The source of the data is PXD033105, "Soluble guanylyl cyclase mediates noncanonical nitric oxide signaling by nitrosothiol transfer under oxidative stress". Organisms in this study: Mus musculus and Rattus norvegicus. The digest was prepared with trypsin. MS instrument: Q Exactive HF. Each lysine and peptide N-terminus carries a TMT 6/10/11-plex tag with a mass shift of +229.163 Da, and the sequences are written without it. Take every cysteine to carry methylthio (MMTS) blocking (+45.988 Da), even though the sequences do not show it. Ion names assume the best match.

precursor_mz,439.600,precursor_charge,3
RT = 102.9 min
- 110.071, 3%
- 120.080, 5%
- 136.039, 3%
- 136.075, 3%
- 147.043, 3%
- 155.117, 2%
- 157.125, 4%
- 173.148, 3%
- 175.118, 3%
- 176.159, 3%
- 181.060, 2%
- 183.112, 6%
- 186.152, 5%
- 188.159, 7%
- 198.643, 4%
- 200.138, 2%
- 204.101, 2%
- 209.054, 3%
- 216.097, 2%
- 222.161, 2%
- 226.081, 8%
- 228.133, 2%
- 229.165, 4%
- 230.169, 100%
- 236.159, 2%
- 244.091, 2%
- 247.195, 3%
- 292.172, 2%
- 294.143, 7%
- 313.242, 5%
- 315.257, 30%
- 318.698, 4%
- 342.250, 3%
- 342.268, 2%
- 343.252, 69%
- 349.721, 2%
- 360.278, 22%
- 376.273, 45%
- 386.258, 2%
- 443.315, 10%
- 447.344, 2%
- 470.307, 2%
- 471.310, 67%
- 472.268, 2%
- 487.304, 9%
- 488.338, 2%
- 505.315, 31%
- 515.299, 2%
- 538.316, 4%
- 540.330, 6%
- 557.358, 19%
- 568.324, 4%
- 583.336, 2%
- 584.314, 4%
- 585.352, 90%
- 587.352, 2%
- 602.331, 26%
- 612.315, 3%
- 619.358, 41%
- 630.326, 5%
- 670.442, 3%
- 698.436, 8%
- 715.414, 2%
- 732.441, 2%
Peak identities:
y1	376.273
y2	505.315
y3	619.358
y4	732.441
b1	343.252
b2	471.310
b3	585.352
b4	698.436
y2-H2O	487.304
y3-NH3	602.331
y4-NH3	715.414
b3-NH3	568.324
a1	315.257
a2	443.315
a3	557.358
a4	670.442
int. NL-CO	200.138
int. NE-CO	216.097
int. NE-H2O	226.081
int. NL	228.133
int. NE	244.091
tag ion	230.169
Putative IDs:
1. LQNLNEK	0.99
PTMs: only the fixed ones
Calculated mass: 1315.7865 Da
Intensity explained: 78%
Bonds covered: 6 of 6
Source protein: Inhibitor of nuclear factor kappa-B kinase-interacting protein (Ikbip, Q5EAJ6)
Neutral mass: 1315.778 Da